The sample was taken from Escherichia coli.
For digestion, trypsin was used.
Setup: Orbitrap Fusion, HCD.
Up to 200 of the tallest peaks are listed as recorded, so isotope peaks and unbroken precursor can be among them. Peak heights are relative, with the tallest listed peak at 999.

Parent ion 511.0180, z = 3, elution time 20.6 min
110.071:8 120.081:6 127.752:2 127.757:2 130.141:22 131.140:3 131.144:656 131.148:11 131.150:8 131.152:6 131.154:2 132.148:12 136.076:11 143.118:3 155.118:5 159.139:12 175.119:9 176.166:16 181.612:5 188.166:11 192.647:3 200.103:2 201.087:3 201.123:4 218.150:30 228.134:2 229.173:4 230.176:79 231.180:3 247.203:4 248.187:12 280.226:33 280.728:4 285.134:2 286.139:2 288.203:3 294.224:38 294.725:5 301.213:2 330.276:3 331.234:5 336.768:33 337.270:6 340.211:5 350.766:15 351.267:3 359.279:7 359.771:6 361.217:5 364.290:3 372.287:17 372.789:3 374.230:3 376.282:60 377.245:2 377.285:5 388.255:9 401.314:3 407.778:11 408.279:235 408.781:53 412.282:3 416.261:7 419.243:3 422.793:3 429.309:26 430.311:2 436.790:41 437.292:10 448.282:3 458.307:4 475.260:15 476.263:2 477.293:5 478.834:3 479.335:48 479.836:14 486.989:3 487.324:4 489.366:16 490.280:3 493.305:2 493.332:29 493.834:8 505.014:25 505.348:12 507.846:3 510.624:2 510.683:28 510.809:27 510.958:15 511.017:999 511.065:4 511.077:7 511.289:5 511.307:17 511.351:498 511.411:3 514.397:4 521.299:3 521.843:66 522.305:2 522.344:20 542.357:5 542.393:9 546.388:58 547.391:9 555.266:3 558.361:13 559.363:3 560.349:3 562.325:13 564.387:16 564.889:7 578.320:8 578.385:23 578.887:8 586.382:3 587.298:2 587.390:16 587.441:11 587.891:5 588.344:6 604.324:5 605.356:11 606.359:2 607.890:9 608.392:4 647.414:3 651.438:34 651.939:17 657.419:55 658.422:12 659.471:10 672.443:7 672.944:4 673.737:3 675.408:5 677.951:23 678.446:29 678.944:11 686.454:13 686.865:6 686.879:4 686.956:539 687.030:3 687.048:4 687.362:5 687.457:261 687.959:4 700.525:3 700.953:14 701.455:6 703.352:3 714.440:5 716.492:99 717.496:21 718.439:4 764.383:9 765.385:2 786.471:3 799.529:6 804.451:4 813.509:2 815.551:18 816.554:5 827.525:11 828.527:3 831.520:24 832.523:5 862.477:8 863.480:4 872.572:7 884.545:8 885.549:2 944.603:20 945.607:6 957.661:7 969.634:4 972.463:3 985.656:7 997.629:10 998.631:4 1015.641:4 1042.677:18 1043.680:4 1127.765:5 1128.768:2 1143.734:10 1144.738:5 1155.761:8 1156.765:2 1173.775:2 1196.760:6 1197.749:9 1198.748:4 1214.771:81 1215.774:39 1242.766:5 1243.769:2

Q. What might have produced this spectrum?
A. [TMT6plex]-K[TMT6plex]IDGLGIK[TMT6plex]
Confidence: 99%

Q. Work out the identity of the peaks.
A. 130.141 (reporter); 131.140 (reporter); 131.144 (reporter); 131.148 (reporter); 131.150 (reporter); 131.152 (reporter); 294.224 (b1++); 294.725 (b1++ M+1); 350.766 (b2++); 351.267 (b2++ M+1); 376.282 (y1); 377.285 (y1 M+1); 408.279 (b3++); 408.781 (b3++ M+1); 416.261 (y6++); 436.790 (b4++); 437.292 (b4++ M+1); 489.366 (y2); 493.332 (b5++); 493.834 (b5++ M+1); 505.014 (p-H2O+++); 505.348 (p-H2O+++ M+1); 511.017 (p+++); 521.843 (b6++); 522.344 (b6++ M+1); 546.388 (y3); 547.391 (y3 M+1); 578.385 (b7++); 578.887 (b7++ M+1); 587.441 (b1); 659.471 (y4); 700.525 (b2); 716.492 (y5); 717.496 (y5 M+1); 813.509 (y6-H2O); 815.551 (b3); 816.554 (b3 M+1); 831.520 (y6); 832.523 (y6 M+1); 872.572 (b4); 944.603 (y7); 945.607 (y7 M+1); 957.661 (a5); 985.656 (b5); 1042.677 (b6); 1043.680 (b6 M+1); 1127.765 (a7); 1128.768 (a7 M+1); 1155.761 (b7); 1156.765 (b7 M+1)